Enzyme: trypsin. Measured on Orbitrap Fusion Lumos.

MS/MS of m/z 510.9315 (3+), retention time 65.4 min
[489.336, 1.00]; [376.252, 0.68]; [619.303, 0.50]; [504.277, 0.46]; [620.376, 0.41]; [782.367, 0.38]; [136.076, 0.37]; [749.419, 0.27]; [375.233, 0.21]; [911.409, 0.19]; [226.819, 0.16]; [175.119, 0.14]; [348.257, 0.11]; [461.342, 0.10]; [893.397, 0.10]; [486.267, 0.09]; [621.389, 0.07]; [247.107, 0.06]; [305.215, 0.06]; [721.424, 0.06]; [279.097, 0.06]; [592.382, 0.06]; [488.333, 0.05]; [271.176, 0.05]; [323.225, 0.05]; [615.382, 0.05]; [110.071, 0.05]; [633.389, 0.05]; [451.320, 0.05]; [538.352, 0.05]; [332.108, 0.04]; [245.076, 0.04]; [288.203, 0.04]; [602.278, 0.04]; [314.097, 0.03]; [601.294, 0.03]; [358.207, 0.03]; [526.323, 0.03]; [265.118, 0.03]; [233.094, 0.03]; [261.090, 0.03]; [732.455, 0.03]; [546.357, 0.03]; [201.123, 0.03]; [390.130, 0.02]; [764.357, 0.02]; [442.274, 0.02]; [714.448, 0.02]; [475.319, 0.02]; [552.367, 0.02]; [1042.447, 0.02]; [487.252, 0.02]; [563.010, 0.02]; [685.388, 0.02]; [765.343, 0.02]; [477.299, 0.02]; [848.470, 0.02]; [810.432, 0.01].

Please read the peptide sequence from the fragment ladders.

Converting the precursor at m/z 510.9315 (3+) to neutral mass gives 1529.773 Da.

The y-ion series, read from the C-terminus, with a start of 19.018 (water plus a proton):
y1 175.119: +156.101 = R
y2 288.203: +113.084 = L/I
y3 375.233: +87.030 = S
y4 504.277: +129.044 = E
y5 619.303: +115.026 = D
y6 782.367: +163.064 = Y
y7 911.409: +129.042 = E
y8 1042.447: +131.038 = M
Subtracting the last y ion from MH+: 488.33 = possibly A + L/I, after taking off the terminal +304.21

b ions, from the N-terminus, starting at a proton (1.007):
b1 376.252: +375.245 = A with the terminal +304.21
b2 489.336: +113.084 = L/I
b3 620.376: +131.040 = M
b4 749.419: +129.043 = E

The matched peptide reads [+304.2071]-ALMEYDESLR and has a calculated mass of 1529.772 Da. The ladders do not distinguish L from I.

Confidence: confident
Peak identities: 136.08 = imm Y | 175.12 = y1 | 201.12 = int(SL) | 233.09 = int(ME-CO) | 245.08 = int(DE) | 261.09 = int(ME) | 271.18 = y2-NH3 | 279.10 = int(YD) | 288.20 = y2 | 305.22 = tag ion | 314.10 = int(DES-H2O) | 332.11 = int(DES) | 348.26 = a1 | 358.21 = y3-NH3 | 375.23 = y3 | 376.25 = b1 | 461.34 = a2 | 486.27 = y4-H2O | 487.25 = y4-NH3 | 489.34 = b2 | 504.28 = y4 | 592.38 = a3 | 601.29 = y5-H2O | 602.28 = y5-NH3 | 619.30 = y5 | 620.38 = b3 | 721.42 = a4 | 749.42 = b4 | 764.36 = y6-H2O | 765.34 = y6-NH3 | 782.37 = y6 | 893.40 = y7-H2O | 911.41 = y7 | 1042.45 = y8
Probable second peptide in the scan: [+304.2071]-AVASVLM[+15.9949]SK[+304.2071] [z=3] - 451.32 = y1 | 475.32 = b2 | 538.35 = y2 | 546.36 = b3 | 633.39 = b4 | 685.39 = y3 | 732.46 = b5